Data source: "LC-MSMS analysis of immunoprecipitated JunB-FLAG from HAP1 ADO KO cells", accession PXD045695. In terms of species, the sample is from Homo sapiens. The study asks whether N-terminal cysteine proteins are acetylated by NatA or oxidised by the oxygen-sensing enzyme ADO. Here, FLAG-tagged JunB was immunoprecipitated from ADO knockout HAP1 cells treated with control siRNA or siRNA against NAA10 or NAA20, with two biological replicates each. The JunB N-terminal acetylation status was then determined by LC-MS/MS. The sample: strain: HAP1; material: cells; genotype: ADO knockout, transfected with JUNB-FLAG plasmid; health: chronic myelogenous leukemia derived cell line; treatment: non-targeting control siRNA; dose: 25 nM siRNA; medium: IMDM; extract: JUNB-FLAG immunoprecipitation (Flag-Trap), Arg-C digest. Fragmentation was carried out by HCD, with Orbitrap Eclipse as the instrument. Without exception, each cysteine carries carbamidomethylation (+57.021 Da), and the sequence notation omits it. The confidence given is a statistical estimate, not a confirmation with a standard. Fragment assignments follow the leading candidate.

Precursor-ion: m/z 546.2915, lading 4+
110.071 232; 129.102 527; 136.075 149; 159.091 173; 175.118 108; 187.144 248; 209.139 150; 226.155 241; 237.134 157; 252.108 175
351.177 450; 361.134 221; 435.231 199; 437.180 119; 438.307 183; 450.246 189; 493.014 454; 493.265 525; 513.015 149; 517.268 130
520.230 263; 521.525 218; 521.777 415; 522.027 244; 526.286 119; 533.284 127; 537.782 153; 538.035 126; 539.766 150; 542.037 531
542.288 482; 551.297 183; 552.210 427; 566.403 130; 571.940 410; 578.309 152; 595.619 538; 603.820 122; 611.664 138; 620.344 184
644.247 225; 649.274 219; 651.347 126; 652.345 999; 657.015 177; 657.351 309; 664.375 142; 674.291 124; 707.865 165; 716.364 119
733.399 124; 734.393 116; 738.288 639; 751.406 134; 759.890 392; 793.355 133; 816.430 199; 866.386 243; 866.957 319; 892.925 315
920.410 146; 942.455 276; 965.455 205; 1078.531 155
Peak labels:
- 110.07: Imm-H
- 159.09: Imm-W
- 209.14: int. HV-CO
- 226.16: int. PK
- 237.13: int. HV
- 252.11: int. NH
- 351.18: b3
- 361.13: y5-NH3++
- 435.23: y10+++
- 437.18: y3
- 438.31: int. PKIV
- 450.25: b4
- 493.01: y16++++
- 493.27: y16++++ M+1
- 521.53: y17++++
- 521.78: y17++++ M+1
- 522.03: y17++++ M+2
- 533.28: b5-H2O
- 539.77: y8++
- 542.04: prec-NH3++++
- 542.29: prec-NH3++++ M+1
- 551.30: b5
- 552.21: y4
- 566.40: int. PKIVK
- 578.31: y14+++
- 603.82: y9++
- 620.34: y10-CH4SO++
- 652.35: y10++
- 657.02: y16+++
- 657.35: y16+++ M+1
- 664.38: b6
- 674.29: y5-CH4SO
- 707.87: y11-NH3++
- 716.36: y11++
- 733.40: b7-H2O
- 734.39: b7-NH3
- 738.29: y5
- 751.41: b7
- 759.89: y12++
- 816.43: y13++
- 866.39: y6
- 866.96: y14++
- 965.46: y7
- 1078.53: y8
Interpretation: VNHVTLSQPKIVKWDRDM(+15.99) (prob. 99%)
PTMs: oxidation on M18
Formula: C96H156N28O28S
Error: +0.2 ppm
Share of listed intensity explained: 72%
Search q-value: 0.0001
Source protein: Beta-2-microglobulin (B2M, P61769)
Residues: 102-119
Taxon: Homo sapiens
Precursor neutral mass: 2181.137 Da